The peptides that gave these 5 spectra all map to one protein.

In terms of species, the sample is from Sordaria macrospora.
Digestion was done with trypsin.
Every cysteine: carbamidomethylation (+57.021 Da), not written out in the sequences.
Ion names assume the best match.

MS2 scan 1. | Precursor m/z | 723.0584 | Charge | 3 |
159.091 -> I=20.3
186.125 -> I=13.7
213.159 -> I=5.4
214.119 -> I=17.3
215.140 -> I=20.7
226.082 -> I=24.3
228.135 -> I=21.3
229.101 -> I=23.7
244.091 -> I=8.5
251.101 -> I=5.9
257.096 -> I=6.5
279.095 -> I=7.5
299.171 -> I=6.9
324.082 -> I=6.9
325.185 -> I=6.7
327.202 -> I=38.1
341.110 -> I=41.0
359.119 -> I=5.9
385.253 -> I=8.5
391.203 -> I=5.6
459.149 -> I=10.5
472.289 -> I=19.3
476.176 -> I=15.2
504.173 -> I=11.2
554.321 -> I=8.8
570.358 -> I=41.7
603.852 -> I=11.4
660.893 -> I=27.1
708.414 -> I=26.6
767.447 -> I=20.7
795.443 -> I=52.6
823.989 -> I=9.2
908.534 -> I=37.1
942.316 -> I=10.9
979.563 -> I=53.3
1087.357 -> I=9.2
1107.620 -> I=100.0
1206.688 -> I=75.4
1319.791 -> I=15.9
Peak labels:
y3 +PLR	385.253
y4 +S	472.289
y6 +HV	708.414
y7 +S	795.443
y8 +L	908.534
y9 +A	979.563
y10 +Q	1107.620
y10²⁺	554.321
y11 +V	1206.688
y11²⁺	603.852
y12 +I	1319.791
b2 +EN	244.091
b3 +D	359.119
y4-NH3²⁺	228.135
b2-H2O	226.082
b3-H2O	341.110
b4-H2O	504.173
int NV-CO	186.125
int VI	213.159
int NV	214.119
int DY-CO	251.101
int DY	279.095
int VQA	299.171
int LNV	327.202
Proposed sequence: ENDYLNVIVQALSHVSPLR (0.99)

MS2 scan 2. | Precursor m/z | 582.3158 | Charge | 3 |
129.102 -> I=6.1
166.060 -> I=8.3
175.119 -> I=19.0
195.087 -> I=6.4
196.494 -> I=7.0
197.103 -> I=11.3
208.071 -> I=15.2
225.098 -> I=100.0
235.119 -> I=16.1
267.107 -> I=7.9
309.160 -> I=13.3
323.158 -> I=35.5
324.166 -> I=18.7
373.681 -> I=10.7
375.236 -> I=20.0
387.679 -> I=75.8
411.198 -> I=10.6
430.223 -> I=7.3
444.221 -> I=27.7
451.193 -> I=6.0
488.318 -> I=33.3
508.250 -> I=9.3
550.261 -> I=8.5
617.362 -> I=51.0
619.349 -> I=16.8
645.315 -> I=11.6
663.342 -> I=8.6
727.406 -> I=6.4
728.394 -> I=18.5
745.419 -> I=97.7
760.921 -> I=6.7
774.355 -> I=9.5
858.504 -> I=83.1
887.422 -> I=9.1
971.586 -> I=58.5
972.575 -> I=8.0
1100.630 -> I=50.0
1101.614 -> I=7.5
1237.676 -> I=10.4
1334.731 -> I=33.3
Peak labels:
y1 +R	175.119
y3 +SL	375.236
y4 +I	488.318
y5 +E	617.362
y6 +Q	745.419
y7 +L	858.504
y8 +L	971.586
y9 +E	1100.630
y10²⁺ +H	619.349
y11 +P	1334.731
y13²⁺ +VS	760.921
b2 +SH	225.098
b3 +V	324.166
b4 +S	411.198
b5 +P	508.250
b6 +H	645.315
b6²⁺	323.158
b7 +E	774.355
b7²⁺	387.679
b8²⁺ +L	444.221
y6-H2O	727.406
y6-NH3	728.394
a2	197.103
int PH	235.119
int HE	267.107
int SPHE	451.193
Proposed sequence: SHVSPHELLQEISLR (0.99)

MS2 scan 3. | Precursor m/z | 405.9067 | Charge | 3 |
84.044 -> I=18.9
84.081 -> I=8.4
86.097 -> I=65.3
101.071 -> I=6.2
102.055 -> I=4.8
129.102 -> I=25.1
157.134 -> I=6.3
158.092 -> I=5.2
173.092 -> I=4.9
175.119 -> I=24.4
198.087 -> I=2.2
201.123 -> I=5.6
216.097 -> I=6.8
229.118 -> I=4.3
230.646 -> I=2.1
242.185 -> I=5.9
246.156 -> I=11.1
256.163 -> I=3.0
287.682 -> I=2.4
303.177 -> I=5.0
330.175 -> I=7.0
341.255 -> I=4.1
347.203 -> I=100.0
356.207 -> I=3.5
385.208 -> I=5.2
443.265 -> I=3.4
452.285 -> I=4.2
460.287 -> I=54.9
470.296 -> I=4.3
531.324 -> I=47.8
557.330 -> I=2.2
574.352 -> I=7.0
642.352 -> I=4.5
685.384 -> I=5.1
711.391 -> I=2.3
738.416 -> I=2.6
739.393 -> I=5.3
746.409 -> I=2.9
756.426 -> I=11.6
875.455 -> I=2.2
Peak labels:
y1 +R	175.119
y2 +A	246.156
y3 +T	347.203
y4 +I	460.287
y4²⁺	230.646
y5 +A	531.324
y7 +SQ	746.409
y8 +E	875.455
b2 +LK	242.185
b3 +V	341.255
b4 +E	470.296
b5 +S	557.330
b6 +Q	685.384
b7 +A	756.426
y1-NH3	158.092
y3-NH3	330.175
y4-NH3	443.265
y6-NH3	642.352
b4-H2O	452.285
b7-H2O	738.416
b7-NH3	739.393
int TA	173.092
int SQ-H2O	198.087
int VE-CO	201.123
int SQ	216.097
int VE	229.118
Imm-E-H2O	84.044
Imm-K-NH3	84.081
Imm-L/I	86.097
Imm-Q	101.071
Imm-E	102.055
Proposed sequence: LKVESQAITAR (0.95)

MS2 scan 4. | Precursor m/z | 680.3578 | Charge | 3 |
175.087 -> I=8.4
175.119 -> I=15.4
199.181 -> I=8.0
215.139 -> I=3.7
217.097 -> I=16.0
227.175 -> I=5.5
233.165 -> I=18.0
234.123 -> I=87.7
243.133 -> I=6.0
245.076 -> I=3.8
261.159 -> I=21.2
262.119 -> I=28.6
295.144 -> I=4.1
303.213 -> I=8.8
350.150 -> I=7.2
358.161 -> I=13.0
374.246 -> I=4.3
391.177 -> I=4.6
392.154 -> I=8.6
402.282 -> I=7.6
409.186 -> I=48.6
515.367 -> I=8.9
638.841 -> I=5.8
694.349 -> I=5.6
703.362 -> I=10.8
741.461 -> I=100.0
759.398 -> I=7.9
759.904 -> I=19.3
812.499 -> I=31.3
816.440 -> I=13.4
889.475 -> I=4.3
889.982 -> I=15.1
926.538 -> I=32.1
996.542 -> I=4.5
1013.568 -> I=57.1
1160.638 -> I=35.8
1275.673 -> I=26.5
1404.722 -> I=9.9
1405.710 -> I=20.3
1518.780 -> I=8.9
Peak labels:
y1 +R	175.119
y2 +K	303.213
y3 +V	402.282
y4 +L	515.367
y6 +PE	741.461
y7 +A	812.499
y8 +N	926.538
y9 +S	1013.568
y10 +F	1160.638
y11 +D	1275.673
y12 +E	1404.722
y13²⁺ +L	759.398
y15²⁺ +FL	889.475
b2 +NF	262.119
b3 +F	409.186
y9-NH3	996.542
y12-NH3²⁺	694.349
b3-H2O	391.177
b3-NH3	392.154
a2	234.123
int LL-CO	199.181
int LE-CO	215.139
int LL	227.175
int FL-CO	233.165
int LE	243.133
int ED	245.076
int FL	261.159
int FF	295.144
int LED	358.161
int FLL	374.246
Proposed sequence: NFFLLEDFSNAPELVKR (0.99)

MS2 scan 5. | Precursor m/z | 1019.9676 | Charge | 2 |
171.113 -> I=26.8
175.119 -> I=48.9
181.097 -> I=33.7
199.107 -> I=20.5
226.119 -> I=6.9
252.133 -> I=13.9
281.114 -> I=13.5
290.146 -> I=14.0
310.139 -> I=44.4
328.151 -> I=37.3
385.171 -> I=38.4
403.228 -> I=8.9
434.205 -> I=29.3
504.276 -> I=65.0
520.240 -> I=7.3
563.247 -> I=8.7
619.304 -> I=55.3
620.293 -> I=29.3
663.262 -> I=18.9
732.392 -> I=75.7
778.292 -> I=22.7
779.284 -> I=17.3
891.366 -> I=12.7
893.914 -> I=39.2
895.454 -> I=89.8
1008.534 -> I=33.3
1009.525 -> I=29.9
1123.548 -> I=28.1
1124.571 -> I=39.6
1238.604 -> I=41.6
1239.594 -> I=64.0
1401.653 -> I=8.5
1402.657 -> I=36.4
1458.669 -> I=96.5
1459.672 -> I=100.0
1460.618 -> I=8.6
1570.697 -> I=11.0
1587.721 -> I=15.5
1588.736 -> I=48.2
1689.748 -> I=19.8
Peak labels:
y1 +R	175.119
y2 +D	290.146
y3 +I	403.228
y4 +T	504.276
y5 +D	619.304
y6 +L	732.392
y7 +Y	895.454
y8 +L	1008.534
y9 +D	1123.548
y10 +D	1238.604
y11 +Y	1401.653
y12 +G	1458.669
y13 +E	1587.721
y13-NH3	1570.697
b5-H2O	434.205
b6-H2O	563.247
a3	226.119
int PT-CO	171.113
int PT-H2O	181.097
int PT	199.107
int PTE-H2O	310.139
int PTE	328.151
int PTEG	385.171
int PTEGYD	663.262
y12 iso1	1459.672
Proposed sequence: (-17.03)-QAAPTEGYDDLYLDTIDR (0.99)

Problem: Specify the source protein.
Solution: Uncharacterized protein (SMACR_07064, A0A8S9A0S4).

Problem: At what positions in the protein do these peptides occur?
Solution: QAAPTEGYDDLYLDTIDR (92-109), ENDYLNVIVQALSHVSPLR (228-246), NFFLLEDFSNAPELVKR (247-263), SHVSPHELLQEISLR (279-293), LKVESQAITAR (341-351).

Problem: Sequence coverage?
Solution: Coverage: 80 of 564 residues, 14%.